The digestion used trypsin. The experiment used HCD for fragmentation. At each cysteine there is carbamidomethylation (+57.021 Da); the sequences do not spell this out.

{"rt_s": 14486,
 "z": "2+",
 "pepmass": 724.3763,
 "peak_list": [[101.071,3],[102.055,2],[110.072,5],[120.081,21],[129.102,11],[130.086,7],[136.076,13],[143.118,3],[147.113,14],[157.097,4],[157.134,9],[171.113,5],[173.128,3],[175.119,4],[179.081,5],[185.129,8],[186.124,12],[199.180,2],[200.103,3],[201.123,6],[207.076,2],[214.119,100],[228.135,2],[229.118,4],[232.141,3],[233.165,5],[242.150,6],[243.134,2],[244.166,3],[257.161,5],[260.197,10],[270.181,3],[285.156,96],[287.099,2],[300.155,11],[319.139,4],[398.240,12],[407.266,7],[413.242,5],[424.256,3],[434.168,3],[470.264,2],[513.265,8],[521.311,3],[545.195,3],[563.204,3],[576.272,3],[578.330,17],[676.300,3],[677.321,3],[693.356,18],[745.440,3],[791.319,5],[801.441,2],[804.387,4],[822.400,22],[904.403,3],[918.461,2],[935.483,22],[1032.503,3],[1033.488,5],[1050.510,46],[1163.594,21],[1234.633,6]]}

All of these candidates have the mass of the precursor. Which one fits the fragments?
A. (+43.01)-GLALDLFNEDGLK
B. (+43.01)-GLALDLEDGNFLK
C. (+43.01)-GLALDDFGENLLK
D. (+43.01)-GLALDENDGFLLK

It's B: (+43.01)-GLALDLEDGNFLK.

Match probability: 0.99
Labelled peaks: 147.11 [y1] | 260.20 [y2] | 407.27 [y3] | 521.31 [y4] | 578.33 [y5] | 693.36 [y6] | 822.40 [y7] | 935.48 [y8] | 1050.51 [y9] | 1163.59 [y10] | 1234.63 [y11] | 214.12 [b2] | 285.16 [b3] | 398.24 [b4] | 513.27 [b5] | 129.10 [y1-18] | 130.09 [y1-17] | 804.39 [y7-18] | 918.46 [y8-17] | 1032.50 [y9-18] | 1033.49 [y9-17] | 186.12 [a2] | 257.16 [a3] | 157.13 [LA-28 internal] | 185.13 [LA internal] | 201.12 [LD-28 internal] | 229.12 [LD internal] | 243.13 [LE internal] | 287.10 [DGN internal] | 300.16 [ALD internal] | 319.14 [GNF internal] | 413.24 [LALD internal] | 434.17 [DGNF internal] | 102.06 [imm(E)] | 120.08 [imm(F)]